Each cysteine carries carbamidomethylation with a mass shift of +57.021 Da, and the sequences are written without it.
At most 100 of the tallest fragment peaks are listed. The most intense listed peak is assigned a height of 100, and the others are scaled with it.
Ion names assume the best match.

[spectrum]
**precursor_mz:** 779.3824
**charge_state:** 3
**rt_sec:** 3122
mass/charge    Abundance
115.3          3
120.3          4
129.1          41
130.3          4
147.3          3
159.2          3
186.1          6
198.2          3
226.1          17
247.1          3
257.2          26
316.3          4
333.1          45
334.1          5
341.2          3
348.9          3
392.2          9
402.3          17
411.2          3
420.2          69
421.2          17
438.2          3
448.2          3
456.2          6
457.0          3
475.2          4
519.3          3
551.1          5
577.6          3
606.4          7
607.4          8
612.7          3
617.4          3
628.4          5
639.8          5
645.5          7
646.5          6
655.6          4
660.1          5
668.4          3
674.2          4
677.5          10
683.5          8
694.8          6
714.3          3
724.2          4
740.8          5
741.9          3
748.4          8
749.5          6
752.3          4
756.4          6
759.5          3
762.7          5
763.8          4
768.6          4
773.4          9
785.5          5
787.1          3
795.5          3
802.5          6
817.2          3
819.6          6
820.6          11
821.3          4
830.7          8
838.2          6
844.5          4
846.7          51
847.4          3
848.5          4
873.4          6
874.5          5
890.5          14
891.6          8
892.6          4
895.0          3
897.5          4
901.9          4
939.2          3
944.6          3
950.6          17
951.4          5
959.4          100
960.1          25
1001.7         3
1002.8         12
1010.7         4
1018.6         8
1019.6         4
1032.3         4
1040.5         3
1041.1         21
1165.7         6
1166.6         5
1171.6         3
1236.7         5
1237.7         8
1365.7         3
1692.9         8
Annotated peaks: 147.3 y(1), 333.1 y(2), 448.2 y(3), 519.3 y(4), 606.4 y(5), 677.5 y(6), 748.4 y(7), 890.5 y(9), 1018.6 y(10), 1165.7 y(11), 1236.7 y(12), 846.7 y(16) 2+, 607.4 y(17) 3+, 959.4 y(18) 2+, 1040.5 y(19) 2+, 257.2 b(3), 420.2 b(4), 645.5 b(6), 1171.6 b(11), 759.5 b(14) 2+, 1002.8 b(20) 2+, 873.4 y(9)-NH3, 402.3 b(4)-H2O, 392.2 a(4), 617.4 a(6), 773.4 prec-H2O 3+, 159.2 immonium W, 421.2 b(4) iso1, 891.6 y(9) iso1, 1019.6 y(10) iso1, 1166.6 y(11) iso1
Rank 1: AGKYPQPDDKAFQAAAASADWK (prob. 99%)
Modifications: none
Molecular formula: C105H154N28O33
Calculated monoisotopic mass: 2335.1233 Da
Error: +0.9 ppm
Intensity explained: 54%
Precursor neutral mass: 2335.125 Da
Residues the ladder does not order: A1-K3, P7-K10

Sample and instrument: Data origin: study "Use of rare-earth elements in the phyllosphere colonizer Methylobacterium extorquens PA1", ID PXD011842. Species: Methylorubrum extorquens PA1. The study examines how rare-earth elements such as La3+ regulate methanol dehydrogenases and other proteins in the phyllosphere bacterium Methylobacterium extorquens PA1. Proteomes of bacteria recovered from Arabidopsis thaliana leaves (in planta) were compared with those of bacteria grown on plates, and La3+-regulated proteins were identified in defined media. Sample conditions: strain: PA1; material: bacterial cells; setting: in planta (Arabidopsis thaliana phyllosphere). Digestion enzyme: trypsin. The instrument was Orbitrap Fusion, and the fragmentation method was HCD. Fragment m/z values are accurate only to about 0.5.